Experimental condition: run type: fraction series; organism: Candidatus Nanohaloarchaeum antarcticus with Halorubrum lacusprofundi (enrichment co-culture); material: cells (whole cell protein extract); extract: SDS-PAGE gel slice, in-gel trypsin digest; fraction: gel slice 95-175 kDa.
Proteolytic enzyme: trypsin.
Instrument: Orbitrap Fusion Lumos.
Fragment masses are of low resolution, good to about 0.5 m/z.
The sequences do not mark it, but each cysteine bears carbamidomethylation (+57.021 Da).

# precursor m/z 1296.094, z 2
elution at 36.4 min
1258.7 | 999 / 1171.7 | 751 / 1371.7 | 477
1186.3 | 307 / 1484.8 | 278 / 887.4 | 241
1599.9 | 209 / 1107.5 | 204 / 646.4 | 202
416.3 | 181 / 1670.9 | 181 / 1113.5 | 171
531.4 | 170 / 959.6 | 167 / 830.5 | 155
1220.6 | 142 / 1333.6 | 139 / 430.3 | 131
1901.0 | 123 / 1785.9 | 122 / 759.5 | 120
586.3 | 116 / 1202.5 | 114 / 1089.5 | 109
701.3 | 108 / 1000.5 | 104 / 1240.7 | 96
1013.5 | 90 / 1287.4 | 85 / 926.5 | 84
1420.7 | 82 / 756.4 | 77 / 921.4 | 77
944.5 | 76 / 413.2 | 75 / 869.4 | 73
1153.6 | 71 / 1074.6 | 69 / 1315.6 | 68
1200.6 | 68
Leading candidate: YGPGMGQDDADIISPDEAIDDGLVK
How sure: 0.99
Could also be: none
Formula: C110H171N27O43S
Theoretical neutral mass: 2590.1745 Da
Intensity explained: 80%
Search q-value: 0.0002
Measured neutral mass: 2590.173 Da
Stretches of unproven order: Y1-G2, P3-Q7, G22-K25
Identified fragments: y4 = 416.3; y5 = 531.4; y6 = 646.4; y7 = 759.5; y8 = 830.5; b9 = 921.4; y9 = 959.6; y10 = 1074.6; b11-H2O = 1089.5; b11 = 1107.5; y11-H2O = 1153.6; y11 = 1171.7; y23++ = 1186.3; b12-H2O = 1202.5; b12 = 1220.6; y12-H2O = 1240.7; y12 = 1258.7; parent-H2O++ = 1287.4; b13-H2O = 1315.6; b13 = 1333.6; y13 = 1371.7; b14 = 1420.7; y14 = 1484.8; y15 = 1599.9; y16 = 1670.9; y17 = 1785.9; y18 = 1901.0